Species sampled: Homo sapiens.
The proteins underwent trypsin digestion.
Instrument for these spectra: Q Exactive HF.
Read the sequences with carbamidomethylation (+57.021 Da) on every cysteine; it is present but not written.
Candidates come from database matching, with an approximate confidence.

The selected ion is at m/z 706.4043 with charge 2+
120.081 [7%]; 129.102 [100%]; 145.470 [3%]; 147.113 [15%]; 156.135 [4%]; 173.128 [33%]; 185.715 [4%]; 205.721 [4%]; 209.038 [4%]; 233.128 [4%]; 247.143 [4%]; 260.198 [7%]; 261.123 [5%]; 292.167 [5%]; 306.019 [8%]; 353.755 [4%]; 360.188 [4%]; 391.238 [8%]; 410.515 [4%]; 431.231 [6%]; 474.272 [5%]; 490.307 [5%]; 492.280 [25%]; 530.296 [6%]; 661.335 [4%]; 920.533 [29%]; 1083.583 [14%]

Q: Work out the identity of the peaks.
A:
147.113	y1 +K
260.198	y2 +L
391.238	y3 +M
490.307	y4 +V
920.533	y8
1083.583	y9 +Y
492.280	b4
129.102	y1-H2O
474.272	b4-H2O
173.128	a2
233.128	YP-CO internal
261.123	YP internal
292.167	KY internal
431.231	PYVA internal
530.296	PYVAV internal
661.335	PYVAVM internal

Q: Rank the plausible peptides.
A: SLKYPYVAVMLK - high

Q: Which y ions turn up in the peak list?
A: y1, y2, y3, y4, y8 and y9.

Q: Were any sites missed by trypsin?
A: Missed sites: 1, after K3.